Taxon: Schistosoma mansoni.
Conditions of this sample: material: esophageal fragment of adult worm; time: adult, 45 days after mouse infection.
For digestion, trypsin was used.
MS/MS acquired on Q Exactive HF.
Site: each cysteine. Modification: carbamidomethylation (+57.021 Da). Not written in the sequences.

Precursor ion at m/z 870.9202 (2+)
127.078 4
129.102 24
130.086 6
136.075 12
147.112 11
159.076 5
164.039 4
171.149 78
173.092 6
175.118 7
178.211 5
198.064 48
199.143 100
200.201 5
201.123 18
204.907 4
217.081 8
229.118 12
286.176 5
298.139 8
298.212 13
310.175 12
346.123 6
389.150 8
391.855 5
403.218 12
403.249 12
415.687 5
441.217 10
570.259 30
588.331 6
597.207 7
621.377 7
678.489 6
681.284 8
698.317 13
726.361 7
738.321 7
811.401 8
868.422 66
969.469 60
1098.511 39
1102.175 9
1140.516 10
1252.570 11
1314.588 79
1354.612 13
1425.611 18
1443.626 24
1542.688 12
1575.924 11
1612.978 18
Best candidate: VVVESEETGIQEMYK
Probability: 0.99
Modifications: none | Formula: C75H121N17O28S | Calculated monoisotopic mass: 1739.8288 Da | Precursor error: -1.7 ppm | Bonds covered: 12 of 14 | Organism: Schistosoma mansoni | Measured neutral mass: 1739.826 Da | Stretches of unproven order: S5-E6
Fragment ions:
| m/z | ion |
|---|---|
| 147.112 | y1 |
| 310.175 | y2 |
| 441.217 | y3 |
| 570.259 | y4 |
| 698.317 | y5 |
| 811.401 | y6 |
| 868.422 | y7 |
| 969.469 | y8 |
| 1098.511 | y9 |
| 1314.588 | y11 |
| 1443.626 | y12 |
| 1542.688 | y13 |
| 199.143 | b2 |
| 298.212 | b3 |
| 129.102 | y1-H2O |
| 130.086 | y1-NH3 |
| 681.284 | y5-NH3 |
| 1425.611 | y12-H2O |
| 171.149 | a2 |
| 159.076 | internal TG |
| 201.123 | internal VE-CO |
| 217.081 | internal ES |
| 229.118 | internal VE |
| 346.123 | internal ESE |
| 389.150 | internal QEM |
| 136.075 | Imm-Y |